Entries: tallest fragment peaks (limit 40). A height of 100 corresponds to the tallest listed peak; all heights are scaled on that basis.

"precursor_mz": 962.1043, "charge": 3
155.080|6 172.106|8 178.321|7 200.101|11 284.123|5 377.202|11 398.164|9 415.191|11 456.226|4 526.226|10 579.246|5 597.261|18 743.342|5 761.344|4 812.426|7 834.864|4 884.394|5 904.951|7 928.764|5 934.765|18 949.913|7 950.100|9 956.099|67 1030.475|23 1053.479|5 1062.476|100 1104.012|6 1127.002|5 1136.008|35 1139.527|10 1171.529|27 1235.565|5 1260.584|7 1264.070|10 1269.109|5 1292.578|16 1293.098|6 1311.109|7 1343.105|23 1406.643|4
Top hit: QATGGQAFPQMVFDHW(diox)QTM(ox)GGAITEK, probability 0.30
Observed mass: 2883.291 Da
Fragment ions:
| m/z | ion |
|---|---|
| 377.202 | y3+ |
| 1406.643 | y12+ |
| 834.864 | y14++ |
| 884.394 | y15++ |
| 949.913 | y16++ |
| 1062.476 | y18++ |
| 1136.008 | y19++ |
| 1171.529 | y20++ |
| 1235.565 | y21++ |
| 1264.070 | y22++ |
| 1292.578 | y23++ |
| 1343.105 | y24++ |
| 200.101 | b2+ |
| 415.191 | b5+ |
| 761.344 | b8+ |
| 1030.475 | y18-CH4SO++ |
| 1053.479 | y18-H2O++ |
| 1104.012 | y19-CH4SO++ |
| 1127.002 | y19-H2O++ |
| 1139.527 | y20-CH4SO++ |
| 1260.584 | y23-CH4SO++ |
| 1311.109 | y24-CH4SO++ |
| 284.123 | b3-NH3+ |
| 398.164 | b5-NH3+ |
| 526.226 | b6-NH3+ |
| 597.261 | b7-NH3+ |
| 743.342 | b8-H2O+ |
| 172.106 | a2+ |
| 956.099 | parent-H2O+++ |
| 456.226 | internal PQMV |

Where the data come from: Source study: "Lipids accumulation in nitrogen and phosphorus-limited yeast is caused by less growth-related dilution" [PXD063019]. Species listed for the study: Yarrowia lipolytica and Rhodotorula toruloides. Experimental condition: strain: IFO0880; material: cells; method: label-free data-dependent acquisition, Orbitrap Fusion Lumos. Proteolysis was carried out with trypsin. The method of fragmentation was HCD.